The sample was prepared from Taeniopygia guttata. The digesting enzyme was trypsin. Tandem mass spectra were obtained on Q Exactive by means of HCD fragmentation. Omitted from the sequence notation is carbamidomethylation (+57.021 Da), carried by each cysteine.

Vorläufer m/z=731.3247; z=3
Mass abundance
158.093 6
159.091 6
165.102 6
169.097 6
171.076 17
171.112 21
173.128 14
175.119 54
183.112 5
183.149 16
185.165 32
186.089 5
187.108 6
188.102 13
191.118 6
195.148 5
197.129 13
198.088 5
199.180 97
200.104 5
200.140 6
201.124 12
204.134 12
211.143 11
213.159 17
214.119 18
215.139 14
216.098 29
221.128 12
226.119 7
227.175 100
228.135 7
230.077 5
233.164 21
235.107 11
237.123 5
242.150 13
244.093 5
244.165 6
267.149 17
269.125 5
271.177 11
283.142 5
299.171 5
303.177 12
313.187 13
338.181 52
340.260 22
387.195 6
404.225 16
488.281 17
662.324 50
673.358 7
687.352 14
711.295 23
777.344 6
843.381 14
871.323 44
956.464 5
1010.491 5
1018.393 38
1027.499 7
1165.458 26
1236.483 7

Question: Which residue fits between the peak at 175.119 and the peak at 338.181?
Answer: Measured gap 163.062 versus residue mass 163.063: a match to tyrosine (Y).

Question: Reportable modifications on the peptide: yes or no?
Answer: No.

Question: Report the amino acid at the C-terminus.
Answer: Residue: arginine (R).

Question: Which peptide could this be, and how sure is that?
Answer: AAGVANETELAFFCEEDYR [high]

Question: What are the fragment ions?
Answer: 175.119 y1+ +R; 338.181 y2+ +Y; 711.295 y5+ +EED; 871.323 y6+ +C; 1018.393 y7+ +F; 1165.458 y8+ +F; 1236.483 y9+ +A; 200.104 b3+ +AAG; 299.171 b4+ +V; 843.381 b9+; 956.464 b10+ +L; 1027.499 b11+ +A; 158.093 y1-NH3+; 1010.491 b11-NH3+; 271.177 a4+; 228.135 internal AGV

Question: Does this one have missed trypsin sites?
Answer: No.

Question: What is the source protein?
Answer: Chromosome 2 open reading frame 76 (C7H2orf76, A0A674HHQ8), residues 196 to 214.